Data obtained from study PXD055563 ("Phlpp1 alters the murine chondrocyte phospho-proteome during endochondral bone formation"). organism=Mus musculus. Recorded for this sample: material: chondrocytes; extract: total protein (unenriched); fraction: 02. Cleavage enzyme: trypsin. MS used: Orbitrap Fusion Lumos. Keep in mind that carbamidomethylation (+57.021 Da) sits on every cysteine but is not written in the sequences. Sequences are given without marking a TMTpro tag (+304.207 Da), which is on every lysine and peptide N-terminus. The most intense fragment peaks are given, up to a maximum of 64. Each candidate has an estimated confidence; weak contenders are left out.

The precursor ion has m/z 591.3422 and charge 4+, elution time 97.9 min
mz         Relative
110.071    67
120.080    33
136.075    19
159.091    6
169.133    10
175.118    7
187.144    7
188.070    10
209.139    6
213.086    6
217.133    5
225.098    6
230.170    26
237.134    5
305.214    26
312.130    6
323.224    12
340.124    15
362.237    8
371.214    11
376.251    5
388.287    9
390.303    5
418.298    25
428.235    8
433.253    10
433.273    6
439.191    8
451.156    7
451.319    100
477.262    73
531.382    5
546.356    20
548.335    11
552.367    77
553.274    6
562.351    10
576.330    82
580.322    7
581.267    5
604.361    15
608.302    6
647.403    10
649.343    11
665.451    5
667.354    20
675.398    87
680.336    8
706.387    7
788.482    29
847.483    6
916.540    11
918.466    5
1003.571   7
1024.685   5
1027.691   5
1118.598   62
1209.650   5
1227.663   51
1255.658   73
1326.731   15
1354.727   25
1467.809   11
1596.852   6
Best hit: GDVVLQSDHVIETLTK
Confidence in the match: almost certain
PTMs: only the fixed ones
Elemental formula: C92[13C]14H178N22[15N]4O33
Monoisotopic mass: 2361.3401 Da
Mass error: -0.2 ppm
Explained intensity: 69%
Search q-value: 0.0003
Source protein: Unconventional myosin-Ic (Myo1c, Q9WTI7)
Protein positions: 990-1005
Protein's organism: Mus musculus
Neutral mass: 2361.340 Da
Order taken from the database: none
Ions assigned:
451.319,y1
552.367,y2
665.451,y3
362.237,b1
477.262,b2
576.330,b3
675.398,b4
788.482,b5
916.540,b6
1003.571,b7
1118.598,b8
1255.658,b9
1354.727,b10
1467.809,b11
1596.852,b12
548.335,a3
647.403,a4
1227.663,a9
1326.731,a10
209.139,internal HV-CO
237.134,internal HV
340.124,internal SDH
439.191,internal SDHV
110.071,imm H
305.214,tag ion